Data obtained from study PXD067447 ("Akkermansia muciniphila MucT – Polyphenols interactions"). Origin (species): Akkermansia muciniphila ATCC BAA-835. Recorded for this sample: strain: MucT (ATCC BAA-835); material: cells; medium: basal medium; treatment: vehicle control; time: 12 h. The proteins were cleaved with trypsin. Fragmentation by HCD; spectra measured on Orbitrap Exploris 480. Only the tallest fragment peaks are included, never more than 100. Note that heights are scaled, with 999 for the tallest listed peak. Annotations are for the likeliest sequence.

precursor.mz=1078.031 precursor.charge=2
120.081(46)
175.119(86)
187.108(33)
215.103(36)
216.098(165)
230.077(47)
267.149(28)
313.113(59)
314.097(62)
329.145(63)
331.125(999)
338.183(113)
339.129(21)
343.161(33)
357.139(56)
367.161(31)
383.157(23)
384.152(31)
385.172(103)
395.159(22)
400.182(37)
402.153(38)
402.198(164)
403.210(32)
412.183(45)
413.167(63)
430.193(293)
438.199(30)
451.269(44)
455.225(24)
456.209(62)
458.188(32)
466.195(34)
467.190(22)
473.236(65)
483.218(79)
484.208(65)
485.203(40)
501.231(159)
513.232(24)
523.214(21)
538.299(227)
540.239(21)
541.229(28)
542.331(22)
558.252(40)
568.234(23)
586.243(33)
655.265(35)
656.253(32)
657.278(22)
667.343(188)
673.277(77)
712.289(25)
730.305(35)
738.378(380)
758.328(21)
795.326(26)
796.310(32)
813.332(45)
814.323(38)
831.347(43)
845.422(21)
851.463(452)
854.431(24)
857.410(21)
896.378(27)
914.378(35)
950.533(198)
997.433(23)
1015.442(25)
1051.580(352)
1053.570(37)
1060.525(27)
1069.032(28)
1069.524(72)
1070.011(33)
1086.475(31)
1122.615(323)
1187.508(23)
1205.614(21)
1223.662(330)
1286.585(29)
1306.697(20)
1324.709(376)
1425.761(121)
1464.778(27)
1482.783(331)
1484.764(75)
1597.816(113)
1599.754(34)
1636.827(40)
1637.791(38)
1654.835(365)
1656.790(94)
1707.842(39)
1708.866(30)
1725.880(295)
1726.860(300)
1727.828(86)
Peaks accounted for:
175.119,y1
338.183,y2
451.269,y3
538.299,y4
667.343,y5
738.378,y6
851.463,y7
950.533,y8
1051.580,y9
1122.615,y10
1223.662,y11
1324.709,y12
1425.761,y13
1482.783,y14
1597.816,y15
1654.835,y16
1725.880,y17
216.098,b2
331.125,b3
430.193,b4
501.231,b5
558.252,b6
673.277,b7
730.305,b8
831.347,b9
1306.697,y12-H2O
1464.778,y14-H2O
1636.827,y16-H2O
1637.791,y16-NH3
1707.842,y17-H2O
854.431,y17-H2O 2+
313.113,b3-H2O
314.097,b3-NH3
412.183,b4-H2O
413.167,b4-NH3
483.218,b5-H2O
484.208,b5-NH3
540.239,b6-H2O
541.229,b6-NH3
655.265,b7-H2O
656.253,b7-NH3
712.289,b8-H2O
813.332,b9-H2O
814.323,b9-NH3
914.378,b10-H2O
1015.442,b11-H2O
1086.475,b12-H2O
1187.508,b13-H2O
1286.585,b14-H2O
1599.754,b17-H2O
402.198,a4
473.236,a5
1069.032,p-H2O 2+
1069.524,p-NH3 2+
187.108,internal DV-CO
215.103,internal DV
230.077,internal ND
329.145,internal NDV
343.161,internal DVAG
400.182,internal NDVA
Best match: TNDVAGDGTTTATVLAESIYR
Confidence: high
Alternative assignments: -
Chemical formula: C90H147N25O36
Cleavages seen: 19 of 20
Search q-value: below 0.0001
Source protein: Chaperonin GroEL (groEL, B2UKV8)
Species: Akkermansia muciniphila
Observed mass: 2154.047 Da
Order taken from the database: T1-N2